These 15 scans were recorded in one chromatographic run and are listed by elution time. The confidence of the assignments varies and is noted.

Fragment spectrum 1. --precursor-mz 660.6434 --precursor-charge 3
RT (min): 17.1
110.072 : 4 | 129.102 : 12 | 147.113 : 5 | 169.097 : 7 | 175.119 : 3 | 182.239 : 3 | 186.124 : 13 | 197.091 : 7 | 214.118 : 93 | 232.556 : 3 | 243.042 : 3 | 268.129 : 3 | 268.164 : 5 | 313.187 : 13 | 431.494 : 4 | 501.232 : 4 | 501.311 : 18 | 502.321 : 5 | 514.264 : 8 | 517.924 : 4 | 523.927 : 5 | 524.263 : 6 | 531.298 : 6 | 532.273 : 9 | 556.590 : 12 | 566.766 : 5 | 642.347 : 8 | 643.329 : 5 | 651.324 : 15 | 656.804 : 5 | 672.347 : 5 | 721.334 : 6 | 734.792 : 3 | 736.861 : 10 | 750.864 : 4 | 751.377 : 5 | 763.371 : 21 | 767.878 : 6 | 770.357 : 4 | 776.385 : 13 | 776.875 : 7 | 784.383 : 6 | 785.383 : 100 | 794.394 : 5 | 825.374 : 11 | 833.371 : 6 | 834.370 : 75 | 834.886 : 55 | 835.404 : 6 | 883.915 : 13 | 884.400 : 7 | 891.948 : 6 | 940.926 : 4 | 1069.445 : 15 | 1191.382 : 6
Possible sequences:
* VNVPEESRNGETS(+79.97)PRTK (confidence 85%)
* VNVPEES(+79.97)RNGETSPRTK (confidence 5%)
* VNVPEESRNGET(+79.97)SPRTK (confidence 5%)
Chemical formula: C77H131N26O33P
Theoretical neutral mass: 1978.9109 Da
Precursor error: -1.3 ppm
Matched intensity: 51%
Interpreted peaks for the first candidate:
y1 147.113
y4 501.311
y14^2 834.370
y16^2 940.926
b2 214.118
b3 313.187
b12^2 656.804
y1-18 129.102
y13-98^2 736.861
y14-98^2 785.383
b2-17 197.091
a2 186.124

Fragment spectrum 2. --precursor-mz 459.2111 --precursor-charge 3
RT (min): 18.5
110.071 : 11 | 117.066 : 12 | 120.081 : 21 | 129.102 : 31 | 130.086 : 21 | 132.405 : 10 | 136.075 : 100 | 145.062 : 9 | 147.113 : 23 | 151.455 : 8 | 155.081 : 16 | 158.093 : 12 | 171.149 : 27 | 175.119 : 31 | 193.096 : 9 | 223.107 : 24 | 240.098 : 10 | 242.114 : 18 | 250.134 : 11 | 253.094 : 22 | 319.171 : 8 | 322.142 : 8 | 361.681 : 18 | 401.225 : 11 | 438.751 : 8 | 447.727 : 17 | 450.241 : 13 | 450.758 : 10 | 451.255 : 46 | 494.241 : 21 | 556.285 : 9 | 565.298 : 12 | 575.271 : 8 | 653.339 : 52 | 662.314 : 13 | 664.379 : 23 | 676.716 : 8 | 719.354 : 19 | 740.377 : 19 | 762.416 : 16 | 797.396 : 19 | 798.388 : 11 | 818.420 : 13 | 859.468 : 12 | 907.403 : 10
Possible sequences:
* SGYSSPGSPGT(-18.01)PGSR (confidence 80%)
* SGYSSPGSPGTPGS(-18.01)R (confidence 10%)
Interpreted peaks for the first candidate:
y1 175.119
y3 319.171
y5^2 250.134
y6 556.285
y7 653.339
y8 740.377
y9 797.396
y10^2 447.727
b2 145.062
y1-17 158.093
y8-18^2 361.681
a2 117.066
internal SPG 242.114
imm. Y 136.075

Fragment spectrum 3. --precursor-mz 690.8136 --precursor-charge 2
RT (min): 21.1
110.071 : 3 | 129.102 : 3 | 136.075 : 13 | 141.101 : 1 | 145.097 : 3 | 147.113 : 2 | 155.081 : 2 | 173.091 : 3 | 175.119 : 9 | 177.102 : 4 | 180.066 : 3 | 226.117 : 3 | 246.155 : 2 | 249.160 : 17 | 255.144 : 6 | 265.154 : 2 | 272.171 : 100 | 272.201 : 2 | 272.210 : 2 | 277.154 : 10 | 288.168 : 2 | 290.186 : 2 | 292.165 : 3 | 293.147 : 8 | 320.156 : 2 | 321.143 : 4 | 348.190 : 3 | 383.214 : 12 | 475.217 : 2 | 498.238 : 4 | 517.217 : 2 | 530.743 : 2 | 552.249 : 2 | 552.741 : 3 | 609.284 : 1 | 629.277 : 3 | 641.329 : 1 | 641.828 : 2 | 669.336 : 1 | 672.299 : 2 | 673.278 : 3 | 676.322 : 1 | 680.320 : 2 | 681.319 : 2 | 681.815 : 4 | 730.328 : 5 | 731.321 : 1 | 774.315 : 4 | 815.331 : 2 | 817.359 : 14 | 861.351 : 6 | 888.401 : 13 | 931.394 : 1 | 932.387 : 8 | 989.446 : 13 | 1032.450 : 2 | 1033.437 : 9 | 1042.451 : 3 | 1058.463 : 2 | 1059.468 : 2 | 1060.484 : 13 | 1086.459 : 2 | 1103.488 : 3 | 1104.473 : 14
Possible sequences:
* YLATAST(+27.99)M(+15.99)DHAR (confidence 80%)
* YLATAS(+27.99)TM(+15.99)DHAR (confidence 10%)
Interpreted peaks for the first candidate:
y1 175.119
y2 246.155
y3 383.214
y4 498.238
y6 774.315
y7 861.351
y8 932.387
y9 1033.437
y9^2 517.217
y10 1104.473
y10^2 552.741
y11^2 609.284
b2 277.154
b3 348.190
y10-18 1086.459
a2 249.160
prec-18^2 681.815
imm. H 110.071
imm. Y 136.075

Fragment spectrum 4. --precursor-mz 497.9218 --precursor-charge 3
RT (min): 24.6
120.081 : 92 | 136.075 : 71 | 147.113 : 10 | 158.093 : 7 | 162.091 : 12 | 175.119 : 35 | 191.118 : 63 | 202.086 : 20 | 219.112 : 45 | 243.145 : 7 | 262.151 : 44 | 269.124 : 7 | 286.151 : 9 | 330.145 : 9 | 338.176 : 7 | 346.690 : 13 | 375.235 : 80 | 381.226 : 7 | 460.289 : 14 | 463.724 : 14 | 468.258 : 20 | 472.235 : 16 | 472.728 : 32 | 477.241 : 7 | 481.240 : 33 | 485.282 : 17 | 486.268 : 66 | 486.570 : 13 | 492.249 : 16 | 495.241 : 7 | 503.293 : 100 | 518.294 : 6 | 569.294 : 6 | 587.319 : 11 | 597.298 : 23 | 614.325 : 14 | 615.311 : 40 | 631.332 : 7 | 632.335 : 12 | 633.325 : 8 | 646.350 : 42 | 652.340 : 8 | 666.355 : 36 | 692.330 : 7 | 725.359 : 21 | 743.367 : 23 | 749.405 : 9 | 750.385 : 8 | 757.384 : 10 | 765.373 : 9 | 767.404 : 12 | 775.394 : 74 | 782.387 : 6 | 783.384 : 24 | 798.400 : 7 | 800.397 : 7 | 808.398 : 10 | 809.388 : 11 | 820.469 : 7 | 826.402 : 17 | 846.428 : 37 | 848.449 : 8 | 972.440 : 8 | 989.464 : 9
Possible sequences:
* ERISEQT(-18.01)YQLSR (confidence 85%)
Chemical formula: C63H102N20O22
Theoretical neutral mass: 1490.7478 Da
Precursor error: -2.8 ppm
Matched intensity: 53%
Protein: Syntaxin-binding protein 1 (STXBP1, P61764)
Interpreted peaks:
y1 175.119
y2 262.151
y3 375.235
y4 503.293
y5 666.355
b2 286.151
b4 486.268
b5 615.311
b6 743.367
b7 826.402
b8 989.464
b8^2 495.241
y1-17 158.093
y4-18 485.282
y4-18^2 243.145
b2-17 269.124
b3-18 381.226
b3-18^2 191.118
b4-18 468.258
b5-18 597.298
b6-18 725.359
b7-18 808.398
b7-17 809.388
b8-17 972.440
prec-17^3 492.249
imm. Y 136.075

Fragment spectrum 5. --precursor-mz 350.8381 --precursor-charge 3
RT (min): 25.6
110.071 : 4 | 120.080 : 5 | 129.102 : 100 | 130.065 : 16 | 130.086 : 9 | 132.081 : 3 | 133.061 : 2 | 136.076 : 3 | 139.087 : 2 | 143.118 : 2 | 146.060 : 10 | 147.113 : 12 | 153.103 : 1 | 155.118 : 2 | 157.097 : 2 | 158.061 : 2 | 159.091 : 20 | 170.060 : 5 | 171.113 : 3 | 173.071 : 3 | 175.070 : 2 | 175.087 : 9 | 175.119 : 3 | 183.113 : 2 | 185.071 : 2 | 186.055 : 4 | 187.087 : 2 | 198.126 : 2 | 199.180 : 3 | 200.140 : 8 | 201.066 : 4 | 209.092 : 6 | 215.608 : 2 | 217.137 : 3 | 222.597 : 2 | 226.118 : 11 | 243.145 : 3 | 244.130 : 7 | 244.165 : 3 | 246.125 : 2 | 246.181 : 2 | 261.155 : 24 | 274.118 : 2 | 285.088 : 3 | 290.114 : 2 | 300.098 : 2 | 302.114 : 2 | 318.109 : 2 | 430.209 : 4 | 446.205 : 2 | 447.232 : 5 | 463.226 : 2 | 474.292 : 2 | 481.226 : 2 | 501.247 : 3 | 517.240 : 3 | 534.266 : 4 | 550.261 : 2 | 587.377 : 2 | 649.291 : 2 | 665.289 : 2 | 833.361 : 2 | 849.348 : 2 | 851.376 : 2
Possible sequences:
* AKW(+15.99)DSWNK (confidence 70%)
Interpreted peaks:
y1 147.113
y2 261.155
y3 447.232
y4 534.266
y5 649.291
b2 200.140
b4 517.240
y1-18 129.102
y1-17 130.086
y2-18 243.145
y2-17 244.130
y3-17 430.209
y3-17^2 215.608
y6-18 833.361
y7-18^2 481.226
b2-17 183.113
internal KW(+15.99)D 446.205
imm. W 159.091

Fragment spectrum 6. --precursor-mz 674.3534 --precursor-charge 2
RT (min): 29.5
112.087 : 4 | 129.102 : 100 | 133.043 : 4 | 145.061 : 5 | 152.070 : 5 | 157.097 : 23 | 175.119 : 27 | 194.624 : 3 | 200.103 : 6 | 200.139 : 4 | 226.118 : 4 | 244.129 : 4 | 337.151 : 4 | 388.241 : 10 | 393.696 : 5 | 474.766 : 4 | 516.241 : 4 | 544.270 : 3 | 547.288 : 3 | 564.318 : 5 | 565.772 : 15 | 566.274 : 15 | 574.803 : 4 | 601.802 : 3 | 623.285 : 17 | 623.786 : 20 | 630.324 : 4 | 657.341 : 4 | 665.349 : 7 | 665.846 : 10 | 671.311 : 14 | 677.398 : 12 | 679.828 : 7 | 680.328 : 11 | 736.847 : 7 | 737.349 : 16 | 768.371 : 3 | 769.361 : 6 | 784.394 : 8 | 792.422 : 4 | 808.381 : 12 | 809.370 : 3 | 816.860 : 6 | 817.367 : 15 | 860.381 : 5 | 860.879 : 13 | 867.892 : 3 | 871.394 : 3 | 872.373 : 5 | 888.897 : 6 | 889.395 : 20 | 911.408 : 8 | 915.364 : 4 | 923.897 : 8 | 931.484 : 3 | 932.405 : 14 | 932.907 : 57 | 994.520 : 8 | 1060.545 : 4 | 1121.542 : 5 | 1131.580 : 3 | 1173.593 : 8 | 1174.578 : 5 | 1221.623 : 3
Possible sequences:
* AGAAERDLP(+15.99)LYR (confidence 35%)
Interpreted peaks:
y1 175.119
y4 564.318
y5 677.398
y6 792.422
y7^2 474.766
y9^2 574.803
b3 200.103
b7 671.311
b8 784.394
b11 1173.593
y4-17 547.288
y8-17 1060.545
y9-17 1131.580
y11-17^2 630.324
prec-18^2 665.349
prec-17^2 665.846
imm. R-17 112.087

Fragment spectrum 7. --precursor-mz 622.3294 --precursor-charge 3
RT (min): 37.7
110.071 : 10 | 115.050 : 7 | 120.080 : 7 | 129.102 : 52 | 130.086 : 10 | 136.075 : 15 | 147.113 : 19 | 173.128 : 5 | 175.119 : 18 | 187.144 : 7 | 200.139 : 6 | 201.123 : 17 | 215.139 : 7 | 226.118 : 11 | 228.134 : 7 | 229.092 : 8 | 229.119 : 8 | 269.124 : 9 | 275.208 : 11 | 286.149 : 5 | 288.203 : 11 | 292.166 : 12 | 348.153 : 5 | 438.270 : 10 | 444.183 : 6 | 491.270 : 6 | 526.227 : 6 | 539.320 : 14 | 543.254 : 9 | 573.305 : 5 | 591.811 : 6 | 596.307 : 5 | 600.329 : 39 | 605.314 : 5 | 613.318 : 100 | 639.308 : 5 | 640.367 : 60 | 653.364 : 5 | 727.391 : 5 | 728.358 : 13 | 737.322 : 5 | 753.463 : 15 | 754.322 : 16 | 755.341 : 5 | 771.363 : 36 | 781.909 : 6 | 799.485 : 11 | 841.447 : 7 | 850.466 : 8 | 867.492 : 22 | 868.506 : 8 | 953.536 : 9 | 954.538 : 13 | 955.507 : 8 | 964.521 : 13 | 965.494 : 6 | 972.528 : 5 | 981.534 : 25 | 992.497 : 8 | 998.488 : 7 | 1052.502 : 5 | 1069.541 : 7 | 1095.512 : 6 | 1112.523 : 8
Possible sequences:
* (+43.01)-NKQELDINNITTYKK (confidence 85%)
Chemical formula: C80H133N23O28
Theoretical neutral mass: 1863.9690 Da
Precursor error: -1.4 ppm
Matched intensity: 65%
Protein: Calbindin (Calb1, P12658)
Interpreted peaks:
y1 147.113
y2 275.208
y3 438.270
y4 539.320
y5 640.367
y7 867.492
y8 981.534
y8^2 491.270
b2 286.149
b4 543.254
b6 771.363
b8 998.488
b9 1112.523
b10^2 613.318
y1-18 129.102
y1-17 130.086
y7-17 850.466
y8-17 964.521
y11-17^2 653.364
y13-17^2 781.909
b2-17 269.124
b4-17 526.227
b5-17 639.308
b9-17 1095.512
internal IT-28 187.144
internal IN-28 200.139
internal LD-28 201.123
internal IT 215.139
internal IN 228.134
internal NN 229.092
internal LD 229.119
internal YK 292.166
imm. Y 136.075

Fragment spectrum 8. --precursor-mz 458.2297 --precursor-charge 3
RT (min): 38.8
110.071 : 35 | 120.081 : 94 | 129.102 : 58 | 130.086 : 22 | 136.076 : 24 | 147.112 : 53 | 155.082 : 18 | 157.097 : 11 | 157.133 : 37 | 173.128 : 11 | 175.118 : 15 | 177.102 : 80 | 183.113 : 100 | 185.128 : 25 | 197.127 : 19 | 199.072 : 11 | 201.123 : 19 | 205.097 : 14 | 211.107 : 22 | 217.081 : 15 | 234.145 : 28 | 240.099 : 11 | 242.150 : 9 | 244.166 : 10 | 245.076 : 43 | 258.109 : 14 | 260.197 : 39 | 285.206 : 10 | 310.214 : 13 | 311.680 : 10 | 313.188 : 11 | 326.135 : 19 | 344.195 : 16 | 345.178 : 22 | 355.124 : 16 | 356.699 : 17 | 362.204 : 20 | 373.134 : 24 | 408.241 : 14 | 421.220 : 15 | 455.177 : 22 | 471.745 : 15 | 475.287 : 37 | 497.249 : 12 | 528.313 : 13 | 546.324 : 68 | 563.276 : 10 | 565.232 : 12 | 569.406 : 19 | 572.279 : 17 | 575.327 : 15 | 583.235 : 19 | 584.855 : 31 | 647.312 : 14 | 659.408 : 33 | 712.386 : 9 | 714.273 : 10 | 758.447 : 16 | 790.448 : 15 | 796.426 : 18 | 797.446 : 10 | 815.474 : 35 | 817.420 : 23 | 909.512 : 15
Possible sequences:
* (-18.01)-EVDEQMLAIQSK (confidence 75%)
Interpreted peaks:
y1 147.112
y2 234.145
y3 362.204
y4 475.287
y5 546.324
y6 659.408
y7 790.448
y11^3 421.220
b2 211.107
b3 326.135
b4 455.177
b5 583.235
b6 714.273
y1-18 129.102
y1-17 130.086
y3-18 344.195
y3-17 345.178
y5-18 528.313
a2 183.113
internal AIQ 313.188
internal DEQ-18 355.124
internal DEQ 373.134

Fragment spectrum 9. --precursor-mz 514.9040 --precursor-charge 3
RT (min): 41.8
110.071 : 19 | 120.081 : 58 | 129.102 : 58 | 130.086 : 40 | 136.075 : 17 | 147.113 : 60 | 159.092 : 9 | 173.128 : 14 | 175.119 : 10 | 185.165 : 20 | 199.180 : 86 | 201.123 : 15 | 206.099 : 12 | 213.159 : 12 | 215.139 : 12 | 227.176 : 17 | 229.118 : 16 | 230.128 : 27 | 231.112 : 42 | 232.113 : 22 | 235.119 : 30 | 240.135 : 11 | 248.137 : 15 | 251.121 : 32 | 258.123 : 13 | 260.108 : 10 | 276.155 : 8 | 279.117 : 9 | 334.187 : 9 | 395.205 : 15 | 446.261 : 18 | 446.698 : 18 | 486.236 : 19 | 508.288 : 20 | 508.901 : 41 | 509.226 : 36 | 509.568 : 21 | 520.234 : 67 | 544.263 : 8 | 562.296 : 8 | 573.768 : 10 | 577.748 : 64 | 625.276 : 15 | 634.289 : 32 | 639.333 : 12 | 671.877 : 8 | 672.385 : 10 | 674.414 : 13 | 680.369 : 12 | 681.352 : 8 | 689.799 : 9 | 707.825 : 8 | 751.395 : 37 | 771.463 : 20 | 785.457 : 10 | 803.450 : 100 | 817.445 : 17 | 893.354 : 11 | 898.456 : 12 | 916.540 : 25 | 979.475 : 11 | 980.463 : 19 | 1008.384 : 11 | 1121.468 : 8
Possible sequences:
* QFLDFGRDNACEK (confidence 99%)
Chemical formula: C66H99N19O22S
Theoretical neutral mass: 1541.6933 Da
Precursor error: -2.0 ppm
Matched intensity: 38%
Interpreted peaks:
y1 147.113
y2 276.155
y8^2 446.698
y9^2 520.234
y10^2 577.748
y12^2 707.825
b8 979.475
y1-18 129.102
y1-17 130.086
b2-18 258.123
b4-18 486.236
b10-18^2 573.768
b11-18^2 625.276
b12-18^2 689.799
a2 248.137
prec-18^3 508.901
prec-17^3 509.226
imm. F 120.081

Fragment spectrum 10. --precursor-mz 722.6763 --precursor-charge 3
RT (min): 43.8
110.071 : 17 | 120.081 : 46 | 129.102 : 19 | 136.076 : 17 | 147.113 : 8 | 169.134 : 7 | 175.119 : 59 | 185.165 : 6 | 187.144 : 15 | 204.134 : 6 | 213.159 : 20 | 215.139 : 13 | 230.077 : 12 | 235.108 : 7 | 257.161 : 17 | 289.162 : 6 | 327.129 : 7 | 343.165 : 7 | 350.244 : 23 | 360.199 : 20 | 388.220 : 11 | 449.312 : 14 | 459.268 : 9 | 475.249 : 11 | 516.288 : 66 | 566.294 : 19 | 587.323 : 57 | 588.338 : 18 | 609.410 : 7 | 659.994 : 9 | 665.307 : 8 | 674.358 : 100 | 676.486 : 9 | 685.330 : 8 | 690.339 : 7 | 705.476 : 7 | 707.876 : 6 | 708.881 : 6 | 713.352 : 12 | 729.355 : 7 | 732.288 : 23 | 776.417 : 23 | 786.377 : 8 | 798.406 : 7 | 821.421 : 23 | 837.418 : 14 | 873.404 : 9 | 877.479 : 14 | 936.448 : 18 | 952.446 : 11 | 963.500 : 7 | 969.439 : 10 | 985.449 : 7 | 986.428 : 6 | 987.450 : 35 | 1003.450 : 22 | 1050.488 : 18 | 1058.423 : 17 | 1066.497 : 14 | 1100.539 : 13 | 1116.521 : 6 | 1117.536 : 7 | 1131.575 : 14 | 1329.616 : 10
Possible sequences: none found

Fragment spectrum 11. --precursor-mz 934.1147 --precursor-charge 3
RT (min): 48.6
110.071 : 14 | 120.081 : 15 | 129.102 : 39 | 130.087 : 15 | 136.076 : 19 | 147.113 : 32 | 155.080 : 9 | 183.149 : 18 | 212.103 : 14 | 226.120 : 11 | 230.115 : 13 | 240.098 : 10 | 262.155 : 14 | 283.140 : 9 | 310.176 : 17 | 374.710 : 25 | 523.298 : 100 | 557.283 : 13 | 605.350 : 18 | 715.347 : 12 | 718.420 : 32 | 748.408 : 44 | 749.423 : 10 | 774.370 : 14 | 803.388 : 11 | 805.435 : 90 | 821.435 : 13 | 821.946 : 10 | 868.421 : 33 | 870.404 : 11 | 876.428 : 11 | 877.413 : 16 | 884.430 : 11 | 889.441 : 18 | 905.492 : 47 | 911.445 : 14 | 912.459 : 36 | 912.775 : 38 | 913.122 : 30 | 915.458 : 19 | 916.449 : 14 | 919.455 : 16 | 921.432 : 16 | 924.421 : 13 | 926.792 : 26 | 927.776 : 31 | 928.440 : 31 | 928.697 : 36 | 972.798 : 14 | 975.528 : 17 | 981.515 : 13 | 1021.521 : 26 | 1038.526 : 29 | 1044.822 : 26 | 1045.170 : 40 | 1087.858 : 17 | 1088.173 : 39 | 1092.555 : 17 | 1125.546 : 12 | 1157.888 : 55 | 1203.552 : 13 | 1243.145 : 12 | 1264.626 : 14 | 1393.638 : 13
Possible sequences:
* RSTLFLSTDAGDEDGGDSGLGPGAPPGPR via the M+1 peak (confidence 90%)
Chemical formula: C117H183N35O45
Theoretical neutral mass: 2798.3107 Da
Matched intensity: 34%
Protein: SH3 and multiple ankyrin repeat domains protein 1 (Shank1, D3YZU1)
Interpreted peaks:
y5 523.298
y5^2 262.155
y8 748.408
y8^2 374.710
y9 805.435
y11 975.528
b5 605.350
b6 718.420
b9 1021.521
b10 1092.555
b12 1264.626
b13 1393.638
prec-18^3 927.776
internal GPG 212.103
internal PGA 226.120
internal GPGA 283.140
imm. F 120.081

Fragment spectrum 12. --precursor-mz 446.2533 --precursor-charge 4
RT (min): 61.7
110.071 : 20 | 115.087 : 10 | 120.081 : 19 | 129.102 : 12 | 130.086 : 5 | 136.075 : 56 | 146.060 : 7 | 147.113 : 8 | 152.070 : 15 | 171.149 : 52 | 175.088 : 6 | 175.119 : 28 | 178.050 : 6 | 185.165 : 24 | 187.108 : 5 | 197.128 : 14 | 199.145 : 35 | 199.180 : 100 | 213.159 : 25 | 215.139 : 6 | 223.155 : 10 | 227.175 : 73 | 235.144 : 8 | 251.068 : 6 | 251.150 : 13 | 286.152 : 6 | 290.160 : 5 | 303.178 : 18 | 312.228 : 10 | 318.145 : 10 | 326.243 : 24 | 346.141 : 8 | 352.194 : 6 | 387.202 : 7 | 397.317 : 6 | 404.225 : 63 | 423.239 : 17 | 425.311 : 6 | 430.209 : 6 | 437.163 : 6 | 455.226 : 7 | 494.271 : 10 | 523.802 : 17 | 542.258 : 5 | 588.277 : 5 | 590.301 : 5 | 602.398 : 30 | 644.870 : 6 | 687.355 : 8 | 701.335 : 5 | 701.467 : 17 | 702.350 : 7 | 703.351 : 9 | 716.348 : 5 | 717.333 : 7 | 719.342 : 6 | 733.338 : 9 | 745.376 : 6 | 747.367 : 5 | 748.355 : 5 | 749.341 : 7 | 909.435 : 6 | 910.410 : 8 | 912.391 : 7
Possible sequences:
* HITAAEIDT(-18.01)FVSLVRK (confidence 60%)
* HITAAEID(-18.01)TFVSLVRK (confidence 25%)
Interpreted peaks for the first candidate:
y1 147.113
y5 602.398
y6 701.467
y9^2 523.802
y11^2 644.870
b2 251.150
b3 352.194
b4 423.239
b5 494.271
y1-18 129.102
y1-17 130.086
a2 223.155
imm. H 110.071
imm. F 120.081

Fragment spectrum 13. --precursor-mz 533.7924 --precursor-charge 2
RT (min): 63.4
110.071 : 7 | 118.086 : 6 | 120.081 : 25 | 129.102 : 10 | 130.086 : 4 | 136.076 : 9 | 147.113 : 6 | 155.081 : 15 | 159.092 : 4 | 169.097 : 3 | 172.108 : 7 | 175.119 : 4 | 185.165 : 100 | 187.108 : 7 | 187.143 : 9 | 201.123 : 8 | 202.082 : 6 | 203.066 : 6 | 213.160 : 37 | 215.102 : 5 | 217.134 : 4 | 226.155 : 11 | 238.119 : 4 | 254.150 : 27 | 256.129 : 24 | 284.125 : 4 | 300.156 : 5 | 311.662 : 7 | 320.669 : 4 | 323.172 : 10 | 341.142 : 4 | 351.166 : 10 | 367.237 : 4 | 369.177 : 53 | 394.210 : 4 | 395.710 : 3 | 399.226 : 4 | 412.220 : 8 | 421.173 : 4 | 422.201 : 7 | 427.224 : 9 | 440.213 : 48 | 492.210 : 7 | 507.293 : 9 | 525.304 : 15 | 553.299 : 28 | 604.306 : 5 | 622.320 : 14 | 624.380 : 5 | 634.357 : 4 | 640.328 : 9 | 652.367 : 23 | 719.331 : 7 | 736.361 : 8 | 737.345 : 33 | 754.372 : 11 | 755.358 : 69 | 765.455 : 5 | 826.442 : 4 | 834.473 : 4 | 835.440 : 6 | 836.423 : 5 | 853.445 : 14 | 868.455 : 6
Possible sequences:
* VLPGVDALSN(-17.03)V (confidence 75%)
Interpreted peaks:
y1 118.086
y2 215.102
b2 213.160
b4 367.237
b7 652.367
b8 765.455
y3-18 284.125
y9-18 836.423
b7-18 634.357
b9-18 834.473
a2 185.165
internal PGV 254.150
internal DAL 300.156
internal PGVD 369.177
internal VDAL 399.226
internal PGVDA 440.213
internal PGVDAL 553.299

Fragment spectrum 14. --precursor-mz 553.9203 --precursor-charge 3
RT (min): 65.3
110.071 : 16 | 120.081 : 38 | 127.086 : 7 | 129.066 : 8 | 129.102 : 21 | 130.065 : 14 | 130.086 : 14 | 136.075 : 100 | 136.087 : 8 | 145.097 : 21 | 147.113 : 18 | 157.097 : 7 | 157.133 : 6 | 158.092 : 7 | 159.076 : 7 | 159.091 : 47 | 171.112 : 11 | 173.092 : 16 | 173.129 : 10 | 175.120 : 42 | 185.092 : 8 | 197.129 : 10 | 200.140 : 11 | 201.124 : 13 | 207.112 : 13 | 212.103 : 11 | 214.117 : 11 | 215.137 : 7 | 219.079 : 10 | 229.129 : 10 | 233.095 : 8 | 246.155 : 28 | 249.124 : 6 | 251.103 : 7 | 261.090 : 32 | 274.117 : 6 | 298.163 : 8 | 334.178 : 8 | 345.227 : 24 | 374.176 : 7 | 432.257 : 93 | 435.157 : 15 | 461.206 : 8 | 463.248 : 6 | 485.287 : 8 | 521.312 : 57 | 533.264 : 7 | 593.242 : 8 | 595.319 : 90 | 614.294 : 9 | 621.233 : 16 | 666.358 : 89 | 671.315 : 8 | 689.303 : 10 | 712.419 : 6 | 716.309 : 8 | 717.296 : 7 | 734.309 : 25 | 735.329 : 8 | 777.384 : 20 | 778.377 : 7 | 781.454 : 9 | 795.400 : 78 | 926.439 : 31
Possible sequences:
* WSSMEIMEAYSVAR (confidence 90%)
Chemical formula: C72H110N18O23S2
Theoretical neutral mass: 1658.7433 Da
Precursor error: -2.5 ppm
Matched intensity: 65%
Interpreted peaks:
y1 175.120
y2 246.155
y3 345.227
y4 432.257
y5 595.319
y5^2 298.163
y6 666.358
y7 795.400
y8 926.439
b2 274.117
b5 621.233
b6 734.309
y1-17 158.092
y2-17 229.129
y7-18 777.384
y7-17 778.377
b6-18 716.309
a5 593.242
internal VA 171.112
internal SM 219.079
internal ME-28 233.095
internal YS 251.103
internal ME 261.090
internal MEI 374.176
internal SSME 435.157
internal SMEI 461.206
imm. Y 136.075
imm. W 159.091

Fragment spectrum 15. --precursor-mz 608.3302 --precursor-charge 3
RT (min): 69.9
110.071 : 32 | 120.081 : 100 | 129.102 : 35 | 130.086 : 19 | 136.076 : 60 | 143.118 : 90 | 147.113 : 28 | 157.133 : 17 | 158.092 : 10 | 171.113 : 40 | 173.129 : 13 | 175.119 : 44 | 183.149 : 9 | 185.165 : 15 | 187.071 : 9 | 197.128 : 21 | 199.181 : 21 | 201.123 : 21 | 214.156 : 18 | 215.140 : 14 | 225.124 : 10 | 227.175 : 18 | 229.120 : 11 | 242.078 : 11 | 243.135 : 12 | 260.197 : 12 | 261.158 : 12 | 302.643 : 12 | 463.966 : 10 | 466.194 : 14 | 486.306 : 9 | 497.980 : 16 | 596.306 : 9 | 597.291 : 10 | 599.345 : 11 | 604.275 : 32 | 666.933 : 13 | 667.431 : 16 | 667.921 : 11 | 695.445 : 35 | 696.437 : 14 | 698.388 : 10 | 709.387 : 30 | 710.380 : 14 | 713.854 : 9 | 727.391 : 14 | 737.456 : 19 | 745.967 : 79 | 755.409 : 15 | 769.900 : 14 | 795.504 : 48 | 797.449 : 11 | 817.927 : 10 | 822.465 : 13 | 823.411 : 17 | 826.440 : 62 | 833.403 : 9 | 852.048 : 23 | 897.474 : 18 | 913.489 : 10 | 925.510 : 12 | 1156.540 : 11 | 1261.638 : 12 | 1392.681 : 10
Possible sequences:
* AVLEREVQYTLEMIK via the M+1 peak (confidence 99%)
Chemical formula: C81H136N20O25S
Theoretical neutral mass: 1820.9706 Da
Matched intensity: 31%
Interpreted peaks:
y1 147.113
y2 260.197
y7 897.474
y12^2 769.900
y13^2 826.440
b2 171.113
b6 698.388
b7 797.449
b8 925.510
y1-18 129.102
y1-17 130.086
y13-17^2 817.927
a2 143.118
imm. Y 136.076

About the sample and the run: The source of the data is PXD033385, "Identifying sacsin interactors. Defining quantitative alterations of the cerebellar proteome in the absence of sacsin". The study covers Homo sapiens and Mus musculus. Experimental condition: strain: C57BL/6; material: cerebellum; genotype: wild type; extract: whole tissue lysate (8 M urea); method: Orbitrap Exploris 480. The peptides result from digestion with trypsin. Precursors were fragmented using HCD.